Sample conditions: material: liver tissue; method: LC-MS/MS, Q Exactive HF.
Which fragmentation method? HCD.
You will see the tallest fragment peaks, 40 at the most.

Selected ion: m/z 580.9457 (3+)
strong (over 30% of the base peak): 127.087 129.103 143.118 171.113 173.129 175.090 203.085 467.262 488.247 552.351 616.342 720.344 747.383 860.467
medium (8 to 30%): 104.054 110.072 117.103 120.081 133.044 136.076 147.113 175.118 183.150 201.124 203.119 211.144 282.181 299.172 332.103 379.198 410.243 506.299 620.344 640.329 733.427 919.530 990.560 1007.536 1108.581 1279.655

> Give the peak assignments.
104.054  M immonium
120.081  F immonium
133.044  C(cam) immonium
175.090  a2
175.118  y1
203.085  b2
332.103  int C[Carbamidomethyl]GN
488.247  y4
616.342  y5
640.329  y11²⁺
720.344  y12²⁺
747.383  y6
860.467  y7
1007.536  y8
1108.581  y9
1279.655  y11

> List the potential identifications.
AMVC[Carbamidomethyl]GNTFLMKPSER
How sure: secure, 99%

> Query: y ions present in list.
y1, y4, y5, y6, y7, y8, y9, y11 and y12.